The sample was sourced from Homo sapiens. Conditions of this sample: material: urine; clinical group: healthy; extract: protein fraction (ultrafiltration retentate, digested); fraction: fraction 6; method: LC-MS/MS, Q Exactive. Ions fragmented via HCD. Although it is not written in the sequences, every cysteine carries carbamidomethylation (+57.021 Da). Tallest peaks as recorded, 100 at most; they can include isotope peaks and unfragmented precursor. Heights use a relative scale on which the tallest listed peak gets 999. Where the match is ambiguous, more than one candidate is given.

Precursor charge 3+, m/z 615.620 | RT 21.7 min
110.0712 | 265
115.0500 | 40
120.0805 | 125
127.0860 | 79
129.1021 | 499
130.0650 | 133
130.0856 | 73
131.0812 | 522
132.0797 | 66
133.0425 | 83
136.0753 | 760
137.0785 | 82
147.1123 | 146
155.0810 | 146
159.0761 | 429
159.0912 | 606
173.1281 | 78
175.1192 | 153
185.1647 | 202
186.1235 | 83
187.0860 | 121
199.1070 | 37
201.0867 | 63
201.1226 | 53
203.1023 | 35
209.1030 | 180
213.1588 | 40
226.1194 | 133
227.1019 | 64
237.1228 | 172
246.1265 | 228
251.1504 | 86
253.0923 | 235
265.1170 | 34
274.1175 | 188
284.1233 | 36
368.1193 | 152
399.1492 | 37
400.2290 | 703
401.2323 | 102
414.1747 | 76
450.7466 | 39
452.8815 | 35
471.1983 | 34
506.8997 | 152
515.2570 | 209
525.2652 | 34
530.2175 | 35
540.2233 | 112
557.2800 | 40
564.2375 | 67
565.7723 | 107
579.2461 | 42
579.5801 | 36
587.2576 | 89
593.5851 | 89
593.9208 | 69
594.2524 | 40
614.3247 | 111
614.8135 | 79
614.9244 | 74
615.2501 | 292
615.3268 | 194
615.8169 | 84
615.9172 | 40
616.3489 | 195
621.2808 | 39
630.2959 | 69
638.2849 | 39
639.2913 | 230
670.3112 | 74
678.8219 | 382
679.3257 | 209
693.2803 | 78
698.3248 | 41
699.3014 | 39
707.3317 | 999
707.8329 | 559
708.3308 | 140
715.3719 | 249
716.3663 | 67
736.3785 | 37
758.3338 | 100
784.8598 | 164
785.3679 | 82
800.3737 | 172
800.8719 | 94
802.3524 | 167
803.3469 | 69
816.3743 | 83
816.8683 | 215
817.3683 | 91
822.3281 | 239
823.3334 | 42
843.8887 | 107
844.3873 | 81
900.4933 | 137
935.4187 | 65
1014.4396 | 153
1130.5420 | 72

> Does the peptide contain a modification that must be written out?
No, nothing to report.

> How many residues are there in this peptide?
It has 18 residues.

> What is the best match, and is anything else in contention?
SASWGPEDDGKTVDGPAR
Conf.: 0.99
Runners-up: none found

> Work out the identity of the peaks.
y1 at 175.1192 | y4 at 400.2290 | y5 at 515.2570 | y7 at 715.3719 | y9 at 900.4933 | y9 2+ at 450.7466 | y11 at 1130.5420 | y11 2+ at 565.7723 | y12 2+ at 630.2959 | y13 2+ at 678.8219 | y14 2+ at 707.3317 | y15 2+ at 800.3737 | y16 2+ at 843.8887 | b2 at 159.0761 | y13-NH3 2+ at 670.3112 | y14-H2O 2+ at 698.3248 | b4-H2O at 414.1747 | b5-H2O at 471.1983 | a2 at 131.0812 | internal-GP-CO at 127.0860 | internal-GP at 155.0810 | internal-TV-CO at 173.1281 | internal-GK at 186.1235 | internal-PE-CO at 199.1070 | internal-TV at 201.1226 | internal-GPA at 226.1194 | internal-PE at 227.1019 | internal-SW at 274.1175 | internal-GPE at 284.1233 | internal-GPED at 399.1492 | immonium W at 159.0912 | y4 iso1 at 401.2323 | y13 2+ iso1 at 679.3257 | y14 2+ iso1 at 707.8329 | y14 2+ iso2 at 708.3308 | y15 2+ iso1 at 800.8719 | y16 2+ iso1 at 844.3873

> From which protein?
Furin (FURIN, P09958), residues 251 to 268.

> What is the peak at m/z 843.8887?
Ion: y16 2+. m/z: 843.8887. Corresponds to the last 16 residues (SWGPEDDGKTVDGPAR), charge 2+.

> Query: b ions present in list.
b2.